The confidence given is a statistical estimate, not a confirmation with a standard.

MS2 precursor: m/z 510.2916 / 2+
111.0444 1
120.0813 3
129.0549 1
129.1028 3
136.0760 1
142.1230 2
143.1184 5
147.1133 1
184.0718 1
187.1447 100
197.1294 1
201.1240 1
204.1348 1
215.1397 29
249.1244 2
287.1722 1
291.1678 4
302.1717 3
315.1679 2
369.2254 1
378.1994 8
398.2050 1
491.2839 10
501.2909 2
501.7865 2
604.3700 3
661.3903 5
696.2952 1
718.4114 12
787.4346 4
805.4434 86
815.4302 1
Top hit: TLSGGILSSGK, probability 99%
Molecular formula: C43H78N12O16; Cleavages seen: 9 of 10
Fragment ions: {"y1-H2O": 129.10, "y1": 147.11, "a2": 187.14, "b2-H2O": 197.13, "int(LS)": 201.12, "y2": 204.13, "b2": 215.14, "y3": 291.17, "b3": 302.17, "int(LSGG)": 315.17, "y4": 378.20, "b5-H2O": 398.21, "y5": 491.28, "p-H2O^2": 501.29, "y6": 604.37, "y7": 661.39, "y8": 718.41, "y9-H2O": 787.43, "y9": 805.44}

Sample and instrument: Species: Homo sapiens. Acquired with HCD fragmentation.